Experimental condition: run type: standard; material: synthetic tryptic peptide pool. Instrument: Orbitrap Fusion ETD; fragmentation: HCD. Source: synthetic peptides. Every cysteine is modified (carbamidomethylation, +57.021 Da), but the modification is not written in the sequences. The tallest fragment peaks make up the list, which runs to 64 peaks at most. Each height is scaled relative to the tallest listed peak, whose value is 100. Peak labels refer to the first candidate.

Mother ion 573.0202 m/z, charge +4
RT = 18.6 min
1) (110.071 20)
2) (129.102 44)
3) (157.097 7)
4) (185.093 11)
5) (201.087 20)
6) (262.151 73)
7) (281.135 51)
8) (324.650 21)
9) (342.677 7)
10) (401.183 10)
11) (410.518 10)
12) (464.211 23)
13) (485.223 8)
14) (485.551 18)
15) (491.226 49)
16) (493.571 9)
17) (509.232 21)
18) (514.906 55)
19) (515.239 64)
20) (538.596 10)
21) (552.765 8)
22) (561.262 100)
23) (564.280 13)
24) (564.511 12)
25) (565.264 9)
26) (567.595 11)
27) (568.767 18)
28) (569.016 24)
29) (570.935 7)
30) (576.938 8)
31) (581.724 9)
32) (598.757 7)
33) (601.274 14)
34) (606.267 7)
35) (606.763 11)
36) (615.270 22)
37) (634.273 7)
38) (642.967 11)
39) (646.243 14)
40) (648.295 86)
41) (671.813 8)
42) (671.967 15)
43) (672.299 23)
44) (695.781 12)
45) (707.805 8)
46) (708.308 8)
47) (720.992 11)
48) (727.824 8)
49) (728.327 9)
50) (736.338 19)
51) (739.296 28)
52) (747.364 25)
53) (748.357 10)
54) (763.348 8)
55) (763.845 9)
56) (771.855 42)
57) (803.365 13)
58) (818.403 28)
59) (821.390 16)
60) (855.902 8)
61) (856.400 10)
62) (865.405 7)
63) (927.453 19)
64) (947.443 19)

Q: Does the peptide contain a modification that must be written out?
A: Yes, as follows: oxidation on M9.

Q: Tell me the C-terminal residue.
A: Arginine, i.e. R.

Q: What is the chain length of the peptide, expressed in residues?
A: A total of 21 residues.

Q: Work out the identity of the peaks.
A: 262.151 y2 +SR; 464.211 y4 +SD; 561.262 y5 +P; 281.135 y5^2; 648.295 y6 +S; 324.650 y6^2; 747.364 y7 +V; 818.403 y8 +A; 947.443 y9 +E; 803.365 y15^2; 671.967 y19^3; 720.992 y20^3 +F; 342.677 b6^2; 615.270 b11^2; 410.518 b11^3; 671.813 b12^2 +L; 736.338 b13^2 +E; 491.226 b13^3; 771.855 b14^2 +A; 514.906 b14^3; 821.390 b15^2 +V; 576.938 b16^3 +S; 606.267 b11-H2O^2; 606.763 b11-NH3^2; 727.824 b13-NH3^2; 763.348 b14-NH3^2; 855.902 b16-H2O^2; 856.400 b16-NH3^2; 568.767 precursor-NH3^4; 157.097 internal SP-CO; 185.093 internal SP; 201.087 internal EA; 485.223 internal M(ox)SHL; 110.071 imm H; 515.239 b14^3+i; 569.016 precursor-NH3^4+i; 672.299 y19^3+i; 728.327 b13-NH3^2+i; 748.357 y7+i; 763.845 b14-NH3^2+i

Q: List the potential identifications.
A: KFSPSHSSM(ox)SHLEAVSPSDSR [99%]

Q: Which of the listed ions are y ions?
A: y2, y4, y5, y6, y7, y8, y9, y15, y19 and y20.